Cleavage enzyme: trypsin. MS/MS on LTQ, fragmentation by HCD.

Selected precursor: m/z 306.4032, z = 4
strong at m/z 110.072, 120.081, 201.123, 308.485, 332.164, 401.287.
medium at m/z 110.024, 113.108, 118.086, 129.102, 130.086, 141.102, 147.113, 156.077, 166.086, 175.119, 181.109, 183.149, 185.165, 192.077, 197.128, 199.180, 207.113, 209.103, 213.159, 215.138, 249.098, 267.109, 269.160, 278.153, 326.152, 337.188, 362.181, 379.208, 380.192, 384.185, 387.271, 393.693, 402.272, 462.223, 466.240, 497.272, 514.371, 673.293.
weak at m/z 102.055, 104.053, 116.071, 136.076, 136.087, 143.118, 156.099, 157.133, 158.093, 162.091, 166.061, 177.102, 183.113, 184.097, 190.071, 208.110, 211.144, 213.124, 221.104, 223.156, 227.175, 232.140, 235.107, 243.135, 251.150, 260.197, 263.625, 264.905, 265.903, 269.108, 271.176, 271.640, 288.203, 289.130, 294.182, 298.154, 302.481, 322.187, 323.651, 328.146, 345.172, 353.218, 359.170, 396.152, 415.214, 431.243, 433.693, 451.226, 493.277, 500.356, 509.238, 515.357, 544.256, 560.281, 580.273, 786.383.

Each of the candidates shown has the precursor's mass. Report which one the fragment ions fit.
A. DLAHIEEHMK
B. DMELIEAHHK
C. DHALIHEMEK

The peptide is DLAHIEEHMK (A).

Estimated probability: 0.99
Fragment ions: y1 = 147.113, y2 = 278.153, y3 = 415.214, y3^2+ = 208.110, y4 = 544.256, y5 = 673.293, y6 = 786.383, y6^2+ = 393.693, y7^2+ = 462.223, y7^3+ = 308.485, y8^3+ = 332.164, y1-18 = 129.102, y1-17 = 130.086, y4-18^2+ = 263.625, y5-18^2+ = 328.146, a2 = 201.123, internal LAH = 322.187, internal HIE-18 = 362.181, internal HIE = 380.192, internal EEH = 396.152, internal HIEE = 509.238, immonium E = 102.055, immonium M = 104.053, immonium H = 110.072